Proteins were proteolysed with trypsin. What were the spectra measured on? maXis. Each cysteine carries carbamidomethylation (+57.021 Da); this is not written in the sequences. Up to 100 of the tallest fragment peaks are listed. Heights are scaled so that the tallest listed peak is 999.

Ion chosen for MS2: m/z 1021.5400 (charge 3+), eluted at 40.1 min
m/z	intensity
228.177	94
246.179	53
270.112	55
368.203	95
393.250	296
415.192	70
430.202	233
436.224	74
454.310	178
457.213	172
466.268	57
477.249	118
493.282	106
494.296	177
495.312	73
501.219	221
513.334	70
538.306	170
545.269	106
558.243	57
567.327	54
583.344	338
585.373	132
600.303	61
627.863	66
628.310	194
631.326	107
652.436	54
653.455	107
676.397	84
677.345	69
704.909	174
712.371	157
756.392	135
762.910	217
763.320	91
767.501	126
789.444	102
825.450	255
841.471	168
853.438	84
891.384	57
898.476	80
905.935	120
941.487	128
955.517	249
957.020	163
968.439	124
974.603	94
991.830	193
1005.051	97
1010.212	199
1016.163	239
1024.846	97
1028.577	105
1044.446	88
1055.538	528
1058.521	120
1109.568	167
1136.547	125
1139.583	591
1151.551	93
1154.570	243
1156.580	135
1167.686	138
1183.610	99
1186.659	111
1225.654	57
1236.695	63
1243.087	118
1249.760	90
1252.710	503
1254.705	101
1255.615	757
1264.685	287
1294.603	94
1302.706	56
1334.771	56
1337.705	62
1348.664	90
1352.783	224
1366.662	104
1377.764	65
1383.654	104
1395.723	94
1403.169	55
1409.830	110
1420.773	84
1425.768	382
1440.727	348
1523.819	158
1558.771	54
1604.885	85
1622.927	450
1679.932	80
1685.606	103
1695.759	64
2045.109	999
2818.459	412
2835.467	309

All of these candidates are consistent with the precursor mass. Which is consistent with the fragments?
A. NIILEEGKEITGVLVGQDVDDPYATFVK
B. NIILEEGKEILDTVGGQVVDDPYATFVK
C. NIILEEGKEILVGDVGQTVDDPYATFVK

Selected: C, NIILEEGKEILVGDVGQTVDDPYATFVK. Number of matched b and y ions: 8 for A, 10 for B and 19 for C.

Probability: 99%
Identified fragments:
| m/z | ion |
|---|---|
| 1255.615 | y11 |
| 1252.710 | b11 |
| 1622.927 | b15 |
| 2818.459 | y26-NH3 |
| 1440.727 | y13 |
| 583.344 | b5 |
| 2835.467 | y26 |
| 393.250 | y3 |
| 825.450 | y7 |
| 1154.570 | y10 |
| 628.310 | y11²⁺ |
| 454.310 | b4 |
| 494.296 | y4 |
| 704.909 | b13²⁺ |
| 1523.819 | b14 |
| 1136.547 | y10-H2O |
| 905.935 | y17²⁺ |
| 1366.662 | y12-NH3 |
| 1383.654 | y12 |
| 1604.885 | b15-H2O |
| 676.397 | b12²⁺ |
| 1679.932 | b16 |
| 1334.771 | b12-NH3 |
| 246.179 | y2 |